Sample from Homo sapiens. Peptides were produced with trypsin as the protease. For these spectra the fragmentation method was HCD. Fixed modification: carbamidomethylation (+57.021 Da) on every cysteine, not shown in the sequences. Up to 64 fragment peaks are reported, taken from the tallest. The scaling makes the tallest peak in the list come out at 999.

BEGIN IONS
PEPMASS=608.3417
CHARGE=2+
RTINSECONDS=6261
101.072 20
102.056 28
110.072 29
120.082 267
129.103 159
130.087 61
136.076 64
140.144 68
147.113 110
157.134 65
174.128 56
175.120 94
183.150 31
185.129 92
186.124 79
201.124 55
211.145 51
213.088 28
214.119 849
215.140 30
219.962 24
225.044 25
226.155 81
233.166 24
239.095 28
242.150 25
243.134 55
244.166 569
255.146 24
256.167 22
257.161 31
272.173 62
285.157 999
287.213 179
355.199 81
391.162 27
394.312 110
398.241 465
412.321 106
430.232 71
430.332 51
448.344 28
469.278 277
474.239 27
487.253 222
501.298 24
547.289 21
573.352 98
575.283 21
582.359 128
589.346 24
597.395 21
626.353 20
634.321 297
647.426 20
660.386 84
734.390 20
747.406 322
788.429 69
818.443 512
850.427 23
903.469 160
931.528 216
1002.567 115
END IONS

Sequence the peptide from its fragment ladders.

The neutral mass is 1214.669 Da for the 2+ precursor at m/z 608.3417.

The y-ion series, read from the C-terminus, with a start of 19.018 (water plus a proton):
y1 147.113: +128.095 = K
y2 244.166: +97.053 = P
y? 430.232: +186.066 = maybe W, or A + D, or E + G; order not shown
y? 487.253: +57.021 = G
y? 634.321: +147.068 = F
y? 747.406: +113.085 = L/I
y? 818.443: +71.037 = A
y? 931.528: +113.085 = L/I
y? 1002.567: +71.039 = A
Remaining mass between the last y ion and MH+: 213.11 = maybe G + R, or N + V; order not shown

b ions read from the N-terminal end; the starting point is a proton (1.007):
b2 214.119: +213.112 = maybe G + R, or N + V; order not shown
b3 285.157: +71.038 = A
b4 398.241: +113.084 = L/I
b5 469.278: +71.037 = A
b6 582.359: +113.081 = L/I

What the steps support is {213.112}ALALFG{186.066}PK; they leave the rest open. Read L as L or I.

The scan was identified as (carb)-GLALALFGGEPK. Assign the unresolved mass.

213.112 = (carb)-GL (calculated 213.111)
186.066 = GE (calculated 186.064)
Whole peptide: calculated 1214.666 Da, measured 1214.669.

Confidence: 99%
Annotated peaks:
ion	m/z
imm E	102.056
imm F	120.082
y1-H2O	129.103
y1-NH3	130.087
y1	147.113
internal LA-CO	157.134
internal LA	185.129
a2	186.124
b2	214.119
y2-H2O	226.155
y2	244.166
internal ALA	256.167
a3	257.161
b3	285.157
y3-H2O	355.199
internal FGGE	391.162
b4	398.241
y4	430.232
b5	469.278
y5	487.253
b6	582.359
y6	634.321
y7	747.406
y8	818.443
y9	931.528
y10	1002.567